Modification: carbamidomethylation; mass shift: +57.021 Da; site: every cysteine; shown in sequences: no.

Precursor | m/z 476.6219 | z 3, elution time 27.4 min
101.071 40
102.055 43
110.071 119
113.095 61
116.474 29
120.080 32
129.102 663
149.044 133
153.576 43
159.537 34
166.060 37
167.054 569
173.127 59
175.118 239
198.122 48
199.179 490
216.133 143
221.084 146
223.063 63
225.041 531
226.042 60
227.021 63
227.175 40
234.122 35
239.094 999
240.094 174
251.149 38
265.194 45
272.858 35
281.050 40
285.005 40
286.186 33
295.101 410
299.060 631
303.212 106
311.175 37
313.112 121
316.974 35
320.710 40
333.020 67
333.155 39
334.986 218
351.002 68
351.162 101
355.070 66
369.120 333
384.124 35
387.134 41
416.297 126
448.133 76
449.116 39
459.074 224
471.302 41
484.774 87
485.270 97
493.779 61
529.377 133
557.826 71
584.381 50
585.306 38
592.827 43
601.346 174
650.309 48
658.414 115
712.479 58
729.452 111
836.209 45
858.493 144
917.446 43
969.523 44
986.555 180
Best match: LISKQEAEIIKR
Certainty: confident, 99%
Other contenders: nothing close
Monoisotopic mass: 1426.8508 Da | Mass error: -4.8 ppm | Bonds covered: 10 of 11 | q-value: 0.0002 | From protein: ATP citrate lyase, alpha subunit (aclA, A0A0K2G940) | Location: 396-407 | Species: Nitrospira moscoviensis | Order not shown by the fragments: none
Fragment matches:
199.179,a2
175.118,y1
986.555,y8
601.346,y10(2+)
858.493,y7
529.377,y4
416.297,y3
658.414,y5
729.452,y6
303.212,y2
485.270,y8-NH3(2+)
484.774,y8-H2O(2+)
557.826,y9(2+)
493.779,y8(2+)
265.194,y4(2+)
969.523,y8-NH3
102.055,immonium E
592.827,y10-NH3(2+)
101.071,immonium Q
320.710,y5-H2O(2+)
227.175,b2
286.186,y2-NH3

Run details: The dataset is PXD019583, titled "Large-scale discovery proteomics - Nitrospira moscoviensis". Origin (species): Nitrospira moscoviensis. Recorded for this sample: run type: fraction series; strain: M-1; genome: NZ_CP011801.1; material: cells; medium: NOB mineral salts medium with nitrite; setting: membrane bioreactor, steady state; extract: soluble protein fraction, high pH reversed-phase fractionated; fraction: high pH fraction 5. The digest was prepared with trypsin. What were the spectra measured on? Q Exactive.